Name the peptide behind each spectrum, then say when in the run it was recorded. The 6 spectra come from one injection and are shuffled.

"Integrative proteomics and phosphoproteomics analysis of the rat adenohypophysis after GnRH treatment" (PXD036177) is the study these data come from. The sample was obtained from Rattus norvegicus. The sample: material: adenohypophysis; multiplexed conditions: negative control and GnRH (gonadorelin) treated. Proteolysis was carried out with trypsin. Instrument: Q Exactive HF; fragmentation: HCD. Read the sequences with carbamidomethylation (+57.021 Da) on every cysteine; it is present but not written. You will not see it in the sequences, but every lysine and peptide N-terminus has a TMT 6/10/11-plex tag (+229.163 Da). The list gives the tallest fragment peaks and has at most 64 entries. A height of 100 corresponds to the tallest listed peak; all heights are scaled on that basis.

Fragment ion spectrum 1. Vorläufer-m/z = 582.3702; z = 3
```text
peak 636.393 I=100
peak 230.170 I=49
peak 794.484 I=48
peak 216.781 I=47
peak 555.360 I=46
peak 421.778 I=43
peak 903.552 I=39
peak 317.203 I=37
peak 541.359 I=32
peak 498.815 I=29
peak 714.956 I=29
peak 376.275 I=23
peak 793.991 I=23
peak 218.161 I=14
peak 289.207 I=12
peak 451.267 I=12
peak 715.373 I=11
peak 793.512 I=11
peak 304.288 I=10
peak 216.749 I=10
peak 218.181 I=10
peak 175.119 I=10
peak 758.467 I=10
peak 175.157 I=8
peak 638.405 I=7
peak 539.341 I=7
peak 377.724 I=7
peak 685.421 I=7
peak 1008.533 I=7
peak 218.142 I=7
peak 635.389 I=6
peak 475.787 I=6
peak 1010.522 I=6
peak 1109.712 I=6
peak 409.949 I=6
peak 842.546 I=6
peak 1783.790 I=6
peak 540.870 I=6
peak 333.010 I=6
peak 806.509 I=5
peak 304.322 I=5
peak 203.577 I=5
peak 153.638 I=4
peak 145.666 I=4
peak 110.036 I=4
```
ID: SPAKPGIPYK
Confidence: almost certain, 99%
Alternative assignments: nothing close
Annotated peaks:
```text
peak 636.393 I=100 [y3]
peak 230.170 I=49 [intact tag]
peak 794.484 I=48 [n/a]
peak 216.781 I=47 [n/a]
peak 555.360 I=46 [b7(2+)]
peak 421.778 I=43 [b4(2+)]
peak 903.552 I=39 [y6]
peak 317.203 I=37 [b1]
peak 541.359 I=32 [n/a]
peak 498.815 I=29 [b6(2+)]
peak 714.956 I=29 [y9(2+)]
peak 376.275 I=23 [y1]
peak 793.991 I=23 [n/a]
peak 218.161 I=14 [n/a]
peak 289.207 I=12 [a1]
peak 451.267 I=12 [n/a]
peak 715.373 I=11 [n/a]
peak 793.512 I=11 [internal-PAKPGI]
peak 304.288 I=10 [n/a]
peak 216.749 I=10 [n/a]
peak 218.181 I=10 [n/a]
peak 175.119 I=10 [n/a]
peak 758.467 I=10 [n/a]
peak 175.157 I=8 [n/a]
peak 638.405 I=7 [n/a]
peak 539.341 I=7 [y2]
peak 377.724 I=7 [n/a]
peak 685.421 I=7 [b9(2+)]
peak 1008.533 I=7 [n/a]
peak 218.142 I=7 [n/a]
peak 635.389 I=6 [n/a]
peak 475.787 I=6 [n/a]
peak 1010.522 I=6 [n/a]
peak 1109.712 I=6 [b7]
peak 409.949 I=6 [n/a]
peak 842.546 I=6 [b4]
peak 1783.790 I=6 [n/a]
peak 540.870 I=6 [n/a]
peak 333.010 I=6 [n/a]
peak 806.509 I=5 [n/a]
peak 304.322 I=5 [n/a]
peak 203.577 I=5 [n/a]
peak 153.638 I=4 [n/a]
peak 145.666 I=4 [n/a]
peak 110.036 I=4 [n/a]
```
Elution time: 29.8 minutes

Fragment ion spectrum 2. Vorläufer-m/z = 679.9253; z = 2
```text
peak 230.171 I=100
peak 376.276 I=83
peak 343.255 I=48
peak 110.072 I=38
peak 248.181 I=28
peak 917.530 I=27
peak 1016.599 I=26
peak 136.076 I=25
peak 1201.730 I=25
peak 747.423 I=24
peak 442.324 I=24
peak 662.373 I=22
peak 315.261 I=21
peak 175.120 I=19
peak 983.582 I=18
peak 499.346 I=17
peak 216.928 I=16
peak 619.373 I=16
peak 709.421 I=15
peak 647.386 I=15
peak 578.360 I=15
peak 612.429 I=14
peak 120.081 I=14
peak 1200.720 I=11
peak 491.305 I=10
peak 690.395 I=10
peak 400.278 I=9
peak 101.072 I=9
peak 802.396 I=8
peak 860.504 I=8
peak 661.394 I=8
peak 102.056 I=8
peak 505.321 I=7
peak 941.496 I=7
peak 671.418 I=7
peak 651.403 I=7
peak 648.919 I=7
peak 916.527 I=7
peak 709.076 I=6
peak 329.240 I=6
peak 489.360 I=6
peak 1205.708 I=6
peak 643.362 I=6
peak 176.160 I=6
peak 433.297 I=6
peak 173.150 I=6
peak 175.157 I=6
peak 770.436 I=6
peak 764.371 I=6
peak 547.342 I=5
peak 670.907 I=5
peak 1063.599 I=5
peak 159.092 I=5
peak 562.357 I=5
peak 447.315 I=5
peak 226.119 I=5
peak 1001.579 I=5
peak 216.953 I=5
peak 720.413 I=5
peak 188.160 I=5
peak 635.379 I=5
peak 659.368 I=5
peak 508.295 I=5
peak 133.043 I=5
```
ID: IVGLGAQDK
Confidence: almost certain, 99%
Alternative assignments: nothing close
Annotated peaks:
```text
peak 230.171 I=100 [intact tag]
peak 376.276 I=83 [y1]
peak 343.255 I=48 [b1]
peak 110.072 I=38 [n/a]
peak 248.181 I=28 [n/a]
peak 917.530 I=27 [y7]
peak 1016.599 I=26 [y8]
peak 136.076 I=25 [n/a]
peak 1201.730 I=25 [n/a]
peak 747.423 I=24 [y5]
peak 442.324 I=24 [b2]
peak 662.373 I=22 [n/a]
peak 315.261 I=21 [a1]
peak 175.120 I=19 [n/a]
peak 983.582 I=18 [b8]
peak 499.346 I=17 [b3]
peak 216.928 I=16 [n/a]
peak 619.373 I=16 [n/a]
peak 709.421 I=15 [n/a]
peak 647.386 I=15 [n/a]
peak 578.360 I=15 [n/a]
peak 612.429 I=14 [b4]
peak 120.081 I=14 [n/a]
peak 1200.720 I=11 [n/a]
peak 491.305 I=10 [y2]
peak 690.395 I=10 [y4]
peak 400.278 I=9 [n/a]
peak 101.072 I=9 [Q immonium]
peak 802.396 I=8 [n/a]
peak 860.504 I=8 [y6]
peak 661.394 I=8 [n/a]
peak 102.056 I=8 [n/a]
peak 505.321 I=7 [n/a]
peak 941.496 I=7 [n/a]
peak 671.418 I=7 [p-NH3(2+)]
peak 651.403 I=7 [n/a]
peak 648.919 I=7 [n/a]
peak 916.527 I=7 [n/a]
peak 709.076 I=6 [n/a]
peak 329.240 I=6 [n/a]
peak 489.360 I=6 [n/a]
peak 1205.708 I=6 [n/a]
peak 643.362 I=6 [n/a]
peak 176.160 I=6 [n/a]
peak 433.297 I=6 [n/a]
peak 173.150 I=6 [n/a]
peak 175.157 I=6 [n/a]
peak 770.436 I=6 [n/a]
peak 764.371 I=6 [n/a]
peak 547.342 I=5 [n/a]
peak 670.907 I=5 [n/a]
peak 1063.599 I=5 [n/a]
peak 159.092 I=5 [n/a]
peak 562.357 I=5 [n/a]
peak 447.315 I=5 [n/a]
peak 226.119 I=5 [n/a]
peak 1001.579 I=5 [n/a]
peak 216.953 I=5 [n/a]
peak 720.413 I=5 [n/a]
peak 188.160 I=5 [n/a]
peak 635.379 I=5 [n/a]
peak 659.368 I=5 [n/a]
peak 508.295 I=5 [n/a]
peak 133.043 I=5 [n/a]
```
Elution time: 35.4 minutes

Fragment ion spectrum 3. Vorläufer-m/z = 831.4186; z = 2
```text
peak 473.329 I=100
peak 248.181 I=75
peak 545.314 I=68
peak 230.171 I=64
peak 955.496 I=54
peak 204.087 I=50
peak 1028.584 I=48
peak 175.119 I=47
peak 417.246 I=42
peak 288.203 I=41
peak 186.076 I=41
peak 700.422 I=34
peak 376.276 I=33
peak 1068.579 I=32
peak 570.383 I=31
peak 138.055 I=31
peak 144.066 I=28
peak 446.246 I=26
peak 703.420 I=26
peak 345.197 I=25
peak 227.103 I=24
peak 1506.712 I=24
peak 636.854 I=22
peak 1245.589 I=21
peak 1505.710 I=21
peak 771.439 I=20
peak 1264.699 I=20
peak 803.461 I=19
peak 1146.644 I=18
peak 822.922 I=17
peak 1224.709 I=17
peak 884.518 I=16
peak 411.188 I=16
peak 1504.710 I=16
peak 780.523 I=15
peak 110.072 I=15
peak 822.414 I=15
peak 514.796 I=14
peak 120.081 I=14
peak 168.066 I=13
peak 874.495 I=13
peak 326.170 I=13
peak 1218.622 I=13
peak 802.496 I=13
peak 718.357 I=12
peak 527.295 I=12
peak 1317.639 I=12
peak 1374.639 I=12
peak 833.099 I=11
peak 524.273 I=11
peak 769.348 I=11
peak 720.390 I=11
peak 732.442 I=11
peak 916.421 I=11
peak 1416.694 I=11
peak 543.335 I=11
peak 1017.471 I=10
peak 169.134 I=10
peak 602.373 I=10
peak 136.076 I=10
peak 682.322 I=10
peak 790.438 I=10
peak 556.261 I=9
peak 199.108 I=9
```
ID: DSSYSFTLDELR
Confidence: almost certain, 99%
Alternative assignments: nothing close
Annotated peaks:
```text
peak 473.329 I=100 [n/a]
peak 248.181 I=75 [n/a]
peak 545.314 I=68 [n/a]
peak 230.171 I=64 [intact tag]
peak 955.496 I=54 [n/a]
peak 204.087 I=50 [n/a]
peak 1028.584 I=48 [n/a]
peak 175.119 I=47 [y1]
peak 417.246 I=42 [y3]
peak 288.203 I=41 [y2]
peak 186.076 I=41 [n/a]
peak 700.422 I=34 [n/a]
peak 376.276 I=33 [n/a]
peak 1068.579 I=32 [n/a]
peak 570.383 I=31 [n/a]
peak 138.055 I=31 [n/a]
peak 144.066 I=28 [n/a]
peak 446.246 I=26 [n/a]
peak 703.420 I=26 [n/a]
peak 345.197 I=25 [b1]
peak 227.103 I=24 [n/a]
peak 1506.712 I=24 [n/a]
peak 636.854 I=22 [n/a]
peak 1245.589 I=21 [b9]
peak 1505.710 I=21 [n/a]
peak 771.439 I=20 [n/a]
peak 1264.699 I=20 [n/a]
peak 803.461 I=19 [n/a]
peak 1146.644 I=18 [n/a]
peak 822.922 I=17 [p-H2O(2+) iso1]
peak 1224.709 I=17 [n/a]
peak 884.518 I=16 [n/a]
peak 411.188 I=16 [n/a]
peak 1504.710 I=16 [n/a]
peak 780.523 I=15 [n/a]
peak 110.072 I=15 [n/a]
peak 822.414 I=15 [p-H2O(2+)]
peak 514.796 I=14 [n/a]
peak 120.081 I=14 [F immonium]
peak 168.066 I=13 [n/a]
peak 874.495 I=13 [n/a]
peak 326.170 I=13 [n/a]
peak 1218.622 I=13 [n/a]
peak 802.496 I=13 [n/a]
peak 718.357 I=12 [n/a]
peak 527.295 I=12 [n/a]
peak 1317.639 I=12 [y11]
peak 1374.639 I=12 [b10]
peak 833.099 I=11 [n/a]
peak 524.273 I=11 [n/a]
peak 769.348 I=11 [b5]
peak 720.390 I=11 [n/a]
peak 732.442 I=11 [n/a]
peak 916.421 I=11 [b6]
peak 1416.694 I=11 [n/a]
peak 543.335 I=11 [n/a]
peak 1017.471 I=10 [b7]
peak 169.134 I=10 [n/a]
peak 602.373 I=10 [n/a]
peak 136.076 I=10 [Y immonium]
peak 682.322 I=10 [b4]
peak 790.438 I=10 [n/a]
peak 556.261 I=9 [n/a]
peak 199.108 I=9 [n/a]
```
Elution time: 44.8 minutes

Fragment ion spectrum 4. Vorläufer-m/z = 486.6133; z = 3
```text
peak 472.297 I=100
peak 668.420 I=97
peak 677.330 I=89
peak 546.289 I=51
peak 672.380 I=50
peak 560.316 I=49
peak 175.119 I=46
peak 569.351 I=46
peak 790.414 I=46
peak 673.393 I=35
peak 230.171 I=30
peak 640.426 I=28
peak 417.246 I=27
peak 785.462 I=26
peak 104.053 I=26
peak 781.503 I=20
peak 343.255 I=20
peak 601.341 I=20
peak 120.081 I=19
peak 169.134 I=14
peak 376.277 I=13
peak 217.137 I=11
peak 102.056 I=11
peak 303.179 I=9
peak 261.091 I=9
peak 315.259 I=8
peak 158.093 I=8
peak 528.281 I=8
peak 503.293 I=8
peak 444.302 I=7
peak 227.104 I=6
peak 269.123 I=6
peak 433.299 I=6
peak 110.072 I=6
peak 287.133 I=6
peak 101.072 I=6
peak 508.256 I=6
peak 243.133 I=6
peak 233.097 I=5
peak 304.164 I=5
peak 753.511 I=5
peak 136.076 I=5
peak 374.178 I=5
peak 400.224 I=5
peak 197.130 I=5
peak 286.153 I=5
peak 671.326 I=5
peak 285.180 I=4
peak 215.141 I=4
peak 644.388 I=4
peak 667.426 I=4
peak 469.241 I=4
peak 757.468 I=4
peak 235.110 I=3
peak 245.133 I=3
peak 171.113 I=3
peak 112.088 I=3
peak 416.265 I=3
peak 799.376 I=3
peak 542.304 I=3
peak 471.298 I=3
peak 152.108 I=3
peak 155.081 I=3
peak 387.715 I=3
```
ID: LEPVIMELER
Confidence: almost certain, 99%
Alternative assignments: nothing close
Annotated peaks:
```text
peak 472.297 I=100 [b2]
peak 668.420 I=97 [b4]
peak 677.330 I=89 [y5]
peak 546.289 I=51 [y4]
peak 672.380 I=50 [n/a]
peak 560.316 I=49 [n/a]
peak 175.119 I=46 [y1]
peak 569.351 I=46 [b3]
peak 790.414 I=46 [y6]
peak 673.393 I=35 [n/a]
peak 230.171 I=30 [intact tag]
peak 640.426 I=28 [a4]
peak 417.246 I=27 [y3]
peak 785.462 I=26 [n/a]
peak 104.053 I=26 [M immonium]
peak 781.503 I=20 [b5]
peak 343.255 I=20 [b1]
peak 601.341 I=20 [n/a]
peak 120.081 I=19 [n/a]
peak 169.134 I=14 [internal-PV-CO]
peak 376.277 I=13 [n/a]
peak 217.137 I=11 [internal-IM-CO]
peak 102.056 I=11 [E immonium]
peak 303.179 I=9 [n/a]
peak 261.091 I=9 [internal-ME]
peak 315.259 I=8 [a1]
peak 158.093 I=8 [y1-NH3]
peak 528.281 I=8 [y4-H2O]
peak 503.293 I=8 [n/a]
peak 444.302 I=7 [a2]
peak 227.104 I=6 [internal-EP]
peak 269.123 I=6 [n/a]
peak 433.299 I=6 [n/a]
peak 110.072 I=6 [n/a]
peak 287.133 I=6 [y2-NH3]
peak 101.072 I=6 [n/a]
peak 508.256 I=6 [n/a]
peak 243.133 I=6 [internal-EL]
peak 233.097 I=5 [internal-ME-CO]
peak 304.164 I=5 [y2]
peak 753.511 I=5 [a5]
peak 136.076 I=5 [n/a]
peak 374.178 I=5 [internal-IME]
peak 400.224 I=5 [y3-NH3]
peak 197.130 I=5 [internal-PV]
peak 286.153 I=5 [y2-H2O]
peak 671.326 I=5 [n/a]
peak 285.180 I=4 [n/a]
peak 215.141 I=4 [internal-EL-CO]
peak 644.388 I=4 [n/a]
peak 667.426 I=4 [n/a]
peak 469.241 I=4 [n/a]
peak 757.468 I=4 [n/a]
peak 235.110 I=3 [n/a]
peak 245.133 I=3 [internal-IM]
peak 171.113 I=3 [n/a]
peak 112.088 I=3 [R-NH3 immonium]
peak 416.265 I=3 [n/a]
peak 799.376 I=3 [n/a]
peak 542.304 I=3 [n/a]
peak 471.298 I=3 [n/a]
peak 152.108 I=3 [n/a]
peak 155.081 I=3 [n/a]
peak 387.715 I=3 [n/a]
```
Elution time: 48.7 minutes

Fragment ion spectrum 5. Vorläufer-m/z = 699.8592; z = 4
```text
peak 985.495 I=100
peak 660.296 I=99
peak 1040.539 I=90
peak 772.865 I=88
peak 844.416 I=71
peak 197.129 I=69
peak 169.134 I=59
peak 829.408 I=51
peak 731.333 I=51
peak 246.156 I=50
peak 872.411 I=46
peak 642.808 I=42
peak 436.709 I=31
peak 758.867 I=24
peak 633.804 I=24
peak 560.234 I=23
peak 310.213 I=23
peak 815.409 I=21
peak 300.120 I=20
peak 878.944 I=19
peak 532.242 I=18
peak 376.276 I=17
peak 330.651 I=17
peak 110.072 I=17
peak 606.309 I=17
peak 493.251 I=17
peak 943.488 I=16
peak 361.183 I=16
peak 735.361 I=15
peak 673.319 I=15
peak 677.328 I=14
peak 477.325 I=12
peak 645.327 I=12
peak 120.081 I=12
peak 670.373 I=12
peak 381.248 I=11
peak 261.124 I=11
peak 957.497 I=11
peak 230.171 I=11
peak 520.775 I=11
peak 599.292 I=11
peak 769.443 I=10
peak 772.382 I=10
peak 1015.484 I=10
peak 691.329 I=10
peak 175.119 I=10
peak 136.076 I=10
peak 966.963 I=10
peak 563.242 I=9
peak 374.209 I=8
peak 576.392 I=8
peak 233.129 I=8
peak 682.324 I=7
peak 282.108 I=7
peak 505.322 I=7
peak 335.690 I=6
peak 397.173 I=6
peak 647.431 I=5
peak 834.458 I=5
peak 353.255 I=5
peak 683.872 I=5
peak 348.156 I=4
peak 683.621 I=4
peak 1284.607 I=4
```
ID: FNDEHIPDSPYLVPVIAPSDDAR
Confidence: almost certain, 99%
Alternative assignments: nothing close
Annotated peaks:
```text
peak 985.495 I=100 [b6]
peak 660.296 I=99 [y6]
peak 1040.539 I=90 [y10]
peak 772.865 I=88 [b11(2+)]
peak 844.416 I=71 [y8]
peak 197.129 I=69 [internal-VP]
peak 169.134 I=59 [internal-VP-CO]
peak 829.408 I=51 [b12(2+)]
peak 731.333 I=51 [y7]
peak 246.156 I=50 [y2]
peak 872.411 I=46 [b5]
peak 642.808 I=42 [b9(2+)]
peak 436.709 I=31 [b5(2+)]
peak 758.867 I=24 [n/a]
peak 633.804 I=24 [b9-H2O(2+)]
peak 560.234 I=23 [internal-PDSPY]
peak 310.213 I=23 [internal-LVP]
peak 815.409 I=21 [n/a]
peak 300.120 I=20 [internal-PDS]
peak 878.944 I=19 [b13(2+)]
peak 532.242 I=18 [n/a]
peak 376.276 I=17 [n/a]
peak 330.651 I=17 [y6(2+)]
peak 110.072 I=17 [H immonium]
peak 606.309 I=17 [b3]
peak 493.251 I=17 [b6(2+)]
peak 943.488 I=16 [y9]
peak 361.183 I=16 [y3]
peak 735.361 I=15 [n/a]
peak 673.319 I=15 [internal-PDSPYL]
peak 677.328 I=14 [n/a]
peak 477.325 I=12 [n/a]
peak 645.327 I=12 [n/a]
peak 120.081 I=12 [F immonium]
peak 670.373 I=12 [n/a]
peak 381.248 I=11 [internal-PVIA]
peak 261.124 I=11 [internal-PY]
peak 957.497 I=11 [a6]
peak 230.171 I=11 [intact tag]
peak 520.775 I=11 [y10(2+)]
peak 599.292 I=11 [b8(2+)]
peak 769.443 I=10 [n/a]
peak 772.382 I=10 [n/a]
peak 1015.484 I=10 [n/a]
peak 691.329 I=10 [b10(2+)]
peak 175.119 I=10 [y1]
peak 136.076 I=10 [Y immonium]
peak 966.963 I=10 [n/a]
peak 563.242 I=9 [y5]
peak 374.209 I=8 [internal-PYL]
peak 576.392 I=8 [n/a]
peak 233.129 I=8 [internal-PY-CO]
peak 682.324 I=7 [b10-H2O(2+)]
peak 282.108 I=7 [internal-PDS-H2O]
peak 505.322 I=7 [n/a]
peak 335.690 I=6 [n/a]
peak 397.173 I=6 [internal-PDSP]
peak 647.431 I=5 [n/a]
peak 834.458 I=5 [n/a]
peak 353.255 I=5 [n/a]
peak 683.872 I=5 [n/a]
peak 348.156 I=4 [internal-SPY]
peak 683.621 I=4 [n/a]
peak 1284.607 I=4 [b9]
```
Elution time: 47.6 minutes

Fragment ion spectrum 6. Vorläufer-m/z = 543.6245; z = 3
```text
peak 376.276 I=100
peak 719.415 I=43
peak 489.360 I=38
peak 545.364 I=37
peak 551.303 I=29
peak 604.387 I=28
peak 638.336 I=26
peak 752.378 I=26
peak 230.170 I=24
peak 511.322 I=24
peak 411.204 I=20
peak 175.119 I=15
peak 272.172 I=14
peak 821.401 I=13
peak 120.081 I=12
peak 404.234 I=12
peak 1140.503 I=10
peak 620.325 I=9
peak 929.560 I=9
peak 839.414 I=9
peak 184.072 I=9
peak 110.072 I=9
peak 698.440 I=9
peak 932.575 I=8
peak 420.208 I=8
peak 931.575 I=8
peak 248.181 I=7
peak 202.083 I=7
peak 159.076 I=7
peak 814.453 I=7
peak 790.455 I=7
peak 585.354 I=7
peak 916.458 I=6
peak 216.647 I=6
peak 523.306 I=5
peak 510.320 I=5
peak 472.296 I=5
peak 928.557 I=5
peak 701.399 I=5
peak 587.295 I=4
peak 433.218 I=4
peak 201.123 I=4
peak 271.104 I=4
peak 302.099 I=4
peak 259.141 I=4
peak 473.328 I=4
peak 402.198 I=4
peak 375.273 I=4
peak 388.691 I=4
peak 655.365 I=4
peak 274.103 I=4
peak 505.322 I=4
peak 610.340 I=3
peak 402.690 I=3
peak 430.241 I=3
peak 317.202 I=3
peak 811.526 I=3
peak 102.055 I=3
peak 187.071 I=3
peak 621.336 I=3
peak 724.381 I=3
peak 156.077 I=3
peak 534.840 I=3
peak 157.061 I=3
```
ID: SSFSNSADDIK
Confidence: almost certain, 99%
Alternative assignments: nothing close
Annotated peaks:
```text
peak 376.276 I=100 [y1]
peak 719.415 I=43 [y4]
peak 489.360 I=38 [y2]
peak 545.364 I=37 [n/a]
peak 551.303 I=29 [b3]
peak 604.387 I=28 [y3]
peak 638.336 I=26 [b4]
peak 752.378 I=26 [b5]
peak 230.170 I=24 [intact tag]
peak 511.322 I=24 [n/a]
peak 411.204 I=20 [n/a]
peak 175.119 I=15 [n/a]
peak 272.172 I=14 [n/a]
peak 821.401 I=13 [b6-H2O]
peak 120.081 I=12 [F immonium]
peak 404.234 I=12 [b2]
peak 1140.503 I=10 [b9]
peak 620.325 I=9 [b4-H2O]
peak 929.560 I=9 [n/a]
peak 839.414 I=9 [b6]
peak 184.072 I=9 [internal-SN-H2O]
peak 110.072 I=9 [n/a]
peak 698.440 I=9 [n/a]
peak 932.575 I=8 [n/a]
peak 420.208 I=8 [n/a]
peak 931.575 I=8 [n/a]
peak 248.181 I=7 [n/a]
peak 202.083 I=7 [internal-SN]
peak 159.076 I=7 [internal-SA]
peak 814.453 I=7 [n/a]
peak 790.455 I=7 [y5]
peak 585.354 I=7 [n/a]
peak 916.458 I=6 [n/a]
peak 216.647 I=6 [n/a]
peak 523.306 I=5 [a3]
peak 510.320 I=5 [n/a]
peak 472.296 I=5 [n/a]
peak 928.557 I=5 [n/a]
peak 701.399 I=5 [y4-H2O]
peak 587.295 I=4 [n/a]
peak 433.218 I=4 [n/a]
peak 201.123 I=4 [n/a]
peak 271.104 I=4 [n/a]
peak 302.099 I=4 [internal-ADD]
peak 259.141 I=4 [n/a]
peak 473.328 I=4 [n/a]
peak 402.198 I=4 [n/a]
peak 375.273 I=4 [n/a]
peak 388.691 I=4 [n/a]
peak 655.365 I=4 [n/a]
peak 274.103 I=4 [internal-SAD]
peak 505.322 I=4 [n/a]
peak 610.340 I=3 [a4]
peak 402.690 I=3 [n/a]
peak 430.241 I=3 [y6-H2O(2+)]
peak 317.202 I=3 [b1]
peak 811.526 I=3 [n/a]
peak 102.055 I=3 [n/a]
peak 187.071 I=3 [internal-AD]
peak 621.336 I=3 [n/a]
peak 724.381 I=3 [a5]
peak 156.077 I=3 [n/a]
peak 534.840 I=3 [n/a]
peak 157.061 I=3 [n/a]
```
Elution time: 28.2 minutes